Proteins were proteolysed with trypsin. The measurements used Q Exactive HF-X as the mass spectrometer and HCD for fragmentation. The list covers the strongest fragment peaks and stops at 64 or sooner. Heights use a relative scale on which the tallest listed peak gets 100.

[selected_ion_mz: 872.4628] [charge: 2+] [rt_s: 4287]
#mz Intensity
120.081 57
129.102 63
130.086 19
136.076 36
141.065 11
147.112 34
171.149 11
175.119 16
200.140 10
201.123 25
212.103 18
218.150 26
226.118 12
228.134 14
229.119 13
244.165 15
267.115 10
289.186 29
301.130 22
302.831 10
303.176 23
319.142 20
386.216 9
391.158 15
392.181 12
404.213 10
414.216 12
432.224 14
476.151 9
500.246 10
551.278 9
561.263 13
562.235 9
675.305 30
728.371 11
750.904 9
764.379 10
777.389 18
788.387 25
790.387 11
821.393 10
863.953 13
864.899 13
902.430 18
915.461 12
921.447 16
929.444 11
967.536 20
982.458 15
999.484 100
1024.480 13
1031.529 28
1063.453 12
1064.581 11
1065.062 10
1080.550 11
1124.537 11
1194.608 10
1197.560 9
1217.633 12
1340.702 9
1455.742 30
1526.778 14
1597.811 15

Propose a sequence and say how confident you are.
GWGLLGPRNELFDAAK (confidence 99%)

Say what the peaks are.
| m/z | ion |
|---|---|
| 147.112 | y1 |
| 218.150 | y2 |
| 289.186 | y3 |
| 404.213 | y4 |
| 551.278 | y5 |
| 1217.633 | y11 |
| 750.904 | y14++ |
| 301.130 | b3 |
| 414.216 | b4 |
| 1080.550 | b10 |
| 1340.702 | b12 |
| 1455.742 | b13 |
| 728.371 | b13++ |
| 1526.778 | b14 |
| 1597.811 | b15 |
| 129.102 | y1-H2O |
| 130.086 | y1-NH3 |
| 200.140 | y2-H2O |
| 201.123 | y2-NH3 |
| 386.216 | a4 |
| 863.953 | parent-NH3++ |
| 120.081 | Imm-F |